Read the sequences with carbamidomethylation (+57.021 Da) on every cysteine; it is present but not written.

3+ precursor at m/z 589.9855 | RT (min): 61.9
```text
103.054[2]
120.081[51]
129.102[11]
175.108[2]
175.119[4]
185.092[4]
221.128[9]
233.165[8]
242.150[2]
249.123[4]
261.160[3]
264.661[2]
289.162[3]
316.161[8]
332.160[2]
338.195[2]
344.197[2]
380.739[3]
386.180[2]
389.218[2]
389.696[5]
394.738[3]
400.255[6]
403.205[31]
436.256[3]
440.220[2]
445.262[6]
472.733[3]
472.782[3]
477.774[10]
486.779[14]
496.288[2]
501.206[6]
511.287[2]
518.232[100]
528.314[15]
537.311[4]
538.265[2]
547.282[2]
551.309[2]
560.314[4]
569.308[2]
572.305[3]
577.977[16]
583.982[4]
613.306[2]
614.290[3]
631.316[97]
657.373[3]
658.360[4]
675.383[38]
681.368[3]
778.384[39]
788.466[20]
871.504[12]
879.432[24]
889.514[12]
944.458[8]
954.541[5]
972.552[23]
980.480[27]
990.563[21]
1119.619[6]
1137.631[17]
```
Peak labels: y1 (175.119); y2 (289.162); y3 (403.205); y4 (518.232); y5 (631.316); y5++ (316.161); y6 (778.384); y6++ (389.696); y7 (879.432); y7++ (440.220); y8 (980.480); y9++ (547.282); b4 (400.255); b5 (528.314); b5++ (264.661); b6 (675.383); b6++ (338.195); b7 (788.466); b7++ (394.738); b8 (889.514); b8++ (445.262); b9 (990.563); b10 (1137.631); y3-NH3 (386.180); y4-NH3 (501.206); y5-H2O (613.306); y5-NH3 (614.290); b5-NH3 (511.287); b6-H2O (657.373); b6-NH3 (658.360); b8-H2O (871.504); b8-H2O++ (436.256); b9-H2O (972.552); b9-H2O++ (486.779); b10-H2O (1119.619); b10-H2O++ (560.314); prec-H2O+++ (583.982); internal TF-CO (221.128); internal FL-CO (233.165); internal IQ (242.150); internal TF (249.123); internal FL (261.160); internal IQF (389.218); immonium F (120.081)
Candidate: KSAIQFLTTFLDNNR (confident, 99%)
Theoretical neutral mass: 1766.9315 Da
Matched intensity: 88%
Cleavages seen: 11 of 14
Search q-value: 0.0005
Species: Caenorhabditis elegans
Observed mass: 1766.935 Da
Stretches of unproven order: K1-I4

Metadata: Sample species: Caenorhabditis elegans. Recorded for this sample: treatment: BS3 cross-linking; dose: 0.5 mM BS3; extract: in-gel trypsin digest of cross-linked bands. Digested with trypsin. Measurements were performed with Orbitrap Ascend as the instrument.